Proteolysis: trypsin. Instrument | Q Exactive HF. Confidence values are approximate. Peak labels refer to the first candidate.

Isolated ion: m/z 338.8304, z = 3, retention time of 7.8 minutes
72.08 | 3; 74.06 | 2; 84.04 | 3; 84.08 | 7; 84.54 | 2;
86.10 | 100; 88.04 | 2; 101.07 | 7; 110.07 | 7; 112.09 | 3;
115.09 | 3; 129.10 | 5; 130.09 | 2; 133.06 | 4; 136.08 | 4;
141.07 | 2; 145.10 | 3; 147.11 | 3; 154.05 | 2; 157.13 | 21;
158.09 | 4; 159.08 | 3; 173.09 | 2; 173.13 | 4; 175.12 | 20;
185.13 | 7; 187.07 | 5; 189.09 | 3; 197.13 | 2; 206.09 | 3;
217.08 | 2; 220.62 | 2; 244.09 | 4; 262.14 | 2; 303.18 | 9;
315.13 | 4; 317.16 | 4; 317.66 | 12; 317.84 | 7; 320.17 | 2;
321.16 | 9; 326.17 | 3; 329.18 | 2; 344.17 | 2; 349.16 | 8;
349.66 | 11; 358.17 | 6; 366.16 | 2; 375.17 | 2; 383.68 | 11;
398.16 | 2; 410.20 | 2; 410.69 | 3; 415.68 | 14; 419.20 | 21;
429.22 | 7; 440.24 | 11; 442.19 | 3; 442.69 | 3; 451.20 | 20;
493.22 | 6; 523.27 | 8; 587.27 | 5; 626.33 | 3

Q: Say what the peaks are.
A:
ion	m/z
immonium Q-NH3	84.04
immonium L/I	86.10
immonium D	88.04
immonium Q	101.07
immonium H	110.07
immonium R-NH3	112.09
a2	157.13
y1-NH3	158.09
internal AD-CO	159.08
y1	175.12
b2	185.13
internal AD	187.07
y3²⁺	220.62
internal DQ	244.09
y2	303.18
internal ADQ	315.13
y5-CH4SO²⁺	326.17
y5-NH3²⁺	349.66
y5²⁺	358.17
y6-CH4SO²⁺	383.68
y6²⁺	415.68
y7-CH4SO²⁺	419.20
y3	440.24
y7-H2O²⁺	442.19
y7-NH3²⁺	442.69
y7²⁺	451.20
y4-CH4SO	523.27
y4	587.27

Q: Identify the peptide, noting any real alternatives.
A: {"LADQM[+15.9949]HQR": 0.99}

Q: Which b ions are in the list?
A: b2.